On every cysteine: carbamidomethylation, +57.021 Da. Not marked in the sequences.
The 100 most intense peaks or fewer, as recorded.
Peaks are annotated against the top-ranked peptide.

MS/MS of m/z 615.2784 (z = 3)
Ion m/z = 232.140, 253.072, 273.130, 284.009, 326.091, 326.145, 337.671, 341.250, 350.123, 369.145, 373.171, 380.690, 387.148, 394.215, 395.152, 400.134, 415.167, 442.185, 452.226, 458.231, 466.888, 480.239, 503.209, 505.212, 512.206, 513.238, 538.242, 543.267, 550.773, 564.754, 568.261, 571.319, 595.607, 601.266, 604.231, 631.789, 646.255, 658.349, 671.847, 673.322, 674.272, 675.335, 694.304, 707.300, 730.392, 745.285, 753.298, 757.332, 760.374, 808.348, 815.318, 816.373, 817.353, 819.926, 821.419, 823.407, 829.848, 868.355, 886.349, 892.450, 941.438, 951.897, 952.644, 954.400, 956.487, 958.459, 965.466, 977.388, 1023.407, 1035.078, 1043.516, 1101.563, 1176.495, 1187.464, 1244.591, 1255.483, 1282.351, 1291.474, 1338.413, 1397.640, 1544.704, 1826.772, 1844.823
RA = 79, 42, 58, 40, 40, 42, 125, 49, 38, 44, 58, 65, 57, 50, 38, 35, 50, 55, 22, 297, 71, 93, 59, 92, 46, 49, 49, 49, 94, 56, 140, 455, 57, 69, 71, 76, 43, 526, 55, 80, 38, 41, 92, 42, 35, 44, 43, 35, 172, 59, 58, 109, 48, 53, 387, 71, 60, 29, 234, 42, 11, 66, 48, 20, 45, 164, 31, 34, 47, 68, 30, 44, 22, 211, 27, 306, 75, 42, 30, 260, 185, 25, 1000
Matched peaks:
- y2 +GR, 232.140
- y4 +PE, 458.231
- y5 +L, 571.319
- y6 +S, 658.349
- y7 +Y, 821.419
- y8 +H, 958.459
- y10 2+ +AA, 550.773
- y12 +HC, 1397.640
- y13 +F, 1544.704
- y14 2+ +S, 816.373
- y15 3+ +A, 568.261
- b7, 815.318
- b8 +A, 886.349
- b9 +H, 1023.407
- b9 2+, 512.206
- y8-NH3, 941.438
- b8-H2O, 868.355
- b9-H2O 2+, 503.209
- b11-H2O, 1255.483
Peptide: (+26)-DASFHCAAHYSLPEGR (0.80)

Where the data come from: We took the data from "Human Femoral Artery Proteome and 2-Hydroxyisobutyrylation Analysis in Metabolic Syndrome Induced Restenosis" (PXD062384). Taxonomy: Homo sapiens. Enzyme used for proteolysis: trypsin. Instrument = timsTOF Pro. Fragment m/z values are singly charged equivalents where a charge could be assigned, and as recorded otherwise.